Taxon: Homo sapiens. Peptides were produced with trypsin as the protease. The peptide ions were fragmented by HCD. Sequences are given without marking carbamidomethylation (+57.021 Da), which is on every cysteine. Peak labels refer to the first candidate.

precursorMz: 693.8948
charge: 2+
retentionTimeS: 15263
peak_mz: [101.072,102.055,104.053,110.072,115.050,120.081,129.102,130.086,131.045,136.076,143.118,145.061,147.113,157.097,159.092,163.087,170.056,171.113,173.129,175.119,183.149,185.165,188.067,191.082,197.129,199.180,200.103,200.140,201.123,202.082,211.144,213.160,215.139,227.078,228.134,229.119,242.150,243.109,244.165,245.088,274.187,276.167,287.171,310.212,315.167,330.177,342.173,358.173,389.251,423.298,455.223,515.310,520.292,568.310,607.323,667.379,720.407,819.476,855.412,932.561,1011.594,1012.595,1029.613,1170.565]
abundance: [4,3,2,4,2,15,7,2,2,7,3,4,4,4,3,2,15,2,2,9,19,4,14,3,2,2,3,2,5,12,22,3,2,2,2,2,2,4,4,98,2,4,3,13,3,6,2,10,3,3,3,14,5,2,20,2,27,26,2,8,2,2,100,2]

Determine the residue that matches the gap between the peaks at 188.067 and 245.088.
The spacing of 57.021 matches glycine (G), whose residue mass is 57.021.

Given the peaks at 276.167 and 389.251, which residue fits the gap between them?
The residue matching the gap of 113.084 is leucine or isoleucine (L/I), residue mass 113.084.

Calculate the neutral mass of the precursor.
The calculation (m/z − 1.00728) × 2 returns 1385.775 Da.

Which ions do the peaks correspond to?
104.053 imm(M); 115.050 int GG; 131.045 b1; 143.118 int GL-CO; 170.056 b2-H2O; 171.113 int GL; 173.129 int LS-CO; 175.119 y1; 183.149 int LP-CO; 185.165 int LV-CO; 188.067 b2; 197.129 int LT-H2O; 201.123 int LS; 211.144 int LP; 213.160 int LV; 215.139 int LT; 227.078 b3-H2O; 228.134 int GGL; 245.088 b3; 276.167 y2; 310.212 int PLV; 330.177 a4; 358.173 b4; 389.251 y3; 423.298 int LPLV; 455.223 b5; 515.310 y9 2+; 520.292 y4; 568.310 b6; 607.323 y5; 667.379 b7; 720.407 y6; 819.476 y7; 932.561 y8; 1011.594 y9-H2O; 1012.595 y9-NH3; 1029.613 y9

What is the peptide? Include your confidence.
[Carbamyl]-SGGLPLVLSMLTR 0.99

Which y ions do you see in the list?
y1, y2, y3, y4, y5, y6, y7, y8 and y9.

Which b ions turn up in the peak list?
b1, b2, b3, b4, b5, b6 and b7.

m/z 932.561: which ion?
At m/z 932.561 the ion is y8, which denotes the last 8 residues (LVLSMLTR), charge 1+.